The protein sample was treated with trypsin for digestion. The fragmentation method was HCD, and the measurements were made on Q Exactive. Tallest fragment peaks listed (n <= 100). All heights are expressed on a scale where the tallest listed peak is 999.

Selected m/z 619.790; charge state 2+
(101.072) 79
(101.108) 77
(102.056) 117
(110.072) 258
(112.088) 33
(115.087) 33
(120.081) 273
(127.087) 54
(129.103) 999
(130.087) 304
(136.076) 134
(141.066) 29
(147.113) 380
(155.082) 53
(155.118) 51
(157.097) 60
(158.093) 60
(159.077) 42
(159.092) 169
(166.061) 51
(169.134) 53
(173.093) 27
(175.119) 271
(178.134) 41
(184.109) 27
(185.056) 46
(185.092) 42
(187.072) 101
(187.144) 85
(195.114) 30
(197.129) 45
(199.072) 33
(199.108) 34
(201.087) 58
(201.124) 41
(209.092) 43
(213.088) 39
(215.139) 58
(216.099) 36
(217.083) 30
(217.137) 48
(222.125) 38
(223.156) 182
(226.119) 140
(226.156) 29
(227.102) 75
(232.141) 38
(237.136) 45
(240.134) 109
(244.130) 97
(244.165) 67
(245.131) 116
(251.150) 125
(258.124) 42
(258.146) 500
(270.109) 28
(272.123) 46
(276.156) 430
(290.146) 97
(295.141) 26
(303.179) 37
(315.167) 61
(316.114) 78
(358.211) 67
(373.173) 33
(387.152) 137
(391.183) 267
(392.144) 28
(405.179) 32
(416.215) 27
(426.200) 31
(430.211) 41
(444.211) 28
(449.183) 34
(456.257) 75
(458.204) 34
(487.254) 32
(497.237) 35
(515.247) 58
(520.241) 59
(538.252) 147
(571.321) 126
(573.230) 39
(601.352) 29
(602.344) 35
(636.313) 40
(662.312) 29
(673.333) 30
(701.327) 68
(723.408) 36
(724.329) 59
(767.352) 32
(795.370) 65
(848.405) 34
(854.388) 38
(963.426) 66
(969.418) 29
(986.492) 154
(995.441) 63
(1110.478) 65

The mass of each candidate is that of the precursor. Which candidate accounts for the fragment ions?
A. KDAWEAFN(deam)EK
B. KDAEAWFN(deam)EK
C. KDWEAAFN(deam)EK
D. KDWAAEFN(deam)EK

Answer: B
Matches among the b and y ions: 11 for A, 15 for B, 11 for C and 11 for D.

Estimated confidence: confident, 99%
Peak assignments: {"y1-H2O": 129.103, "y2-H2O": 258.146, "y2": 276.156, "y1": 147.113, "y1-NH3": 130.087, "immonium F": 120.081, "y3": 391.183, "immonium W": 159.092, "y4": 538.252, "b2-H2O": 226.119, "internal-DAEA": 387.152, "immonium E": 102.056, "internal-DA": 187.072, "b2": 244.130, "internal-DAE": 316.114, "a1": 101.108, "b2-NH3": 227.102, "b6": 701.327, "b8": 963.426, "y9": 1110.478, "y6": 795.370, "y8": 995.441, "b3": 315.167, "y5": 724.329, "y4-H2O": 520.241, "internal-AE": 201.087, "b5": 515.247, "internal-AEA": 272.123, "internal-DA-CO": 159.077, "b5++": 258.124, "b5-H2O": 497.237, "internal-WFN(deam)": 449.183, "internal-AEAW": 458.204, "y3-H2O": 373.173, "a5": 487.254, "b4-H2O": 426.200, "a6": 673.333, "internal-FN(deam)E": 392.144, "b4": 444.211, "a4": 416.215, "internal-AE-CO": 173.093}